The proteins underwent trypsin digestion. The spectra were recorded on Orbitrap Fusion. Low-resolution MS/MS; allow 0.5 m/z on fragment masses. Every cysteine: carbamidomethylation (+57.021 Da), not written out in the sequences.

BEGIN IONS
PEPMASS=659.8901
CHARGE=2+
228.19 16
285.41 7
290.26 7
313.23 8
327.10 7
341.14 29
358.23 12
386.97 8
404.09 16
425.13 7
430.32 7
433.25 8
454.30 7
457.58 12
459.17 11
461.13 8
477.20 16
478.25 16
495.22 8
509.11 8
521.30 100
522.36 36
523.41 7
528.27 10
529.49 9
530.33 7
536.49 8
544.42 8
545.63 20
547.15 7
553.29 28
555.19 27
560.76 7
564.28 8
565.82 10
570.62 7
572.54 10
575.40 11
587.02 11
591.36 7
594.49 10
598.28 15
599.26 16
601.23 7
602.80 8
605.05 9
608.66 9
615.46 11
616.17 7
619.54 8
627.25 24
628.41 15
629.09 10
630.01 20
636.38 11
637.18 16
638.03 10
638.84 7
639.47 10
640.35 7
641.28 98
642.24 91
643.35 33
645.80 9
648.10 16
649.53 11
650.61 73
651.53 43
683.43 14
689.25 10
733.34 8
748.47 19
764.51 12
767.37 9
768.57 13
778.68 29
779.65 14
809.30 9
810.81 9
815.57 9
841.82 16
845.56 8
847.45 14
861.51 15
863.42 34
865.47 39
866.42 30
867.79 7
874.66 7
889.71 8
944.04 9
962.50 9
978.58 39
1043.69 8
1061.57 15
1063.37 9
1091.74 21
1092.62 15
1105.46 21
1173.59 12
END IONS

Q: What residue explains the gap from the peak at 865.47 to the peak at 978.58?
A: With a residue mass of 113.08, leucine or isoleucine (L/I) matches the gap of 113.11.

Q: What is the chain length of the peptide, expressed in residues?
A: The peptide is 13 residues long.

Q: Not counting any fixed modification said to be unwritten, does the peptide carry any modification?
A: The answer is no.

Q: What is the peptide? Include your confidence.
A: NILITGATGFLAK
Reliability: 99%

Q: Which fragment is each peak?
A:
mz,ion
636.38,y6
764.51,y8 +GA
865.47,y9 +T
433.25,y9(2+)
978.58,y10 +I
1091.74,y11 +L
602.80,y12(2+) +I
228.19,b2 +NI
341.14,b3 +L
454.30,b4 +I
555.19,b5 +T
683.43,b7 +GA
461.13,y4-NH3
847.45,y9-H2O
767.37,b8-NH3
313.23,a3 or y3-H2O
650.61,precursor-H2O(2+)
1092.62,y11 13C

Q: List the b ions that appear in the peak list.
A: b2, b3, b4, b5 and b7.